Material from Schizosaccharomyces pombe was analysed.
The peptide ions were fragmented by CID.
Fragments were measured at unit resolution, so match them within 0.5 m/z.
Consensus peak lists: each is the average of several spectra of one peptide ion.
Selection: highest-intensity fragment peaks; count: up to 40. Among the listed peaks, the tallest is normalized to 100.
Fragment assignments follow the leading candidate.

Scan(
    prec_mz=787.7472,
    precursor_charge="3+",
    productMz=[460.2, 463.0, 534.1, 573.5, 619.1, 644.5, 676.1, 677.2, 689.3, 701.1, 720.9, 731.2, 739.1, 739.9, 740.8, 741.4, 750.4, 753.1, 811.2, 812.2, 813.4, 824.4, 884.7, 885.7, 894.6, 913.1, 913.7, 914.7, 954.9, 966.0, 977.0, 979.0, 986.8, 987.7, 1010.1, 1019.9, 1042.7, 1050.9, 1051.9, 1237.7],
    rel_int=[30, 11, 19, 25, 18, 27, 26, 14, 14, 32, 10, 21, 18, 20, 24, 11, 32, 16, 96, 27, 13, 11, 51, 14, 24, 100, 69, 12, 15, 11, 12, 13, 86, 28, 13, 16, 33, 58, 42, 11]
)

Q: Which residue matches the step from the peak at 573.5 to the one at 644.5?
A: The gap equals 71.0 and corresponds to alanine (A), which has a residue mass of 71.0.

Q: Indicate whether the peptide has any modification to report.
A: Yes, report oxidation on M4.

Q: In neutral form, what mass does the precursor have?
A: The neutral mass is 2360.220 Da, from (m/z − 1.00728) × 3.

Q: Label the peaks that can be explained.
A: 460.2 = y4 | 573.5 = y5 +L | 644.5 = y6 +A | 894.6 = y8 +LH | 1237.7 = y11 +TEI | 676.1 = y12^2 +L | 739.9 = y13^2 +Q | 811.2 = y15^2 +AA | 884.7 = y16^2 +F | 913.1 = y17^2 +G | 986.8 = y18^2 +M[Oxidation] | 701.1 = y19^3 +E | 750.4 = y20^3 +F | 741.4 = b6 | 1050.9 = b19^2 | 731.2 = y13-H2O^2

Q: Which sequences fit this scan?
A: LFEM[Oxidation]GFAAQLTEILHALPTSR
Match confidence: 99%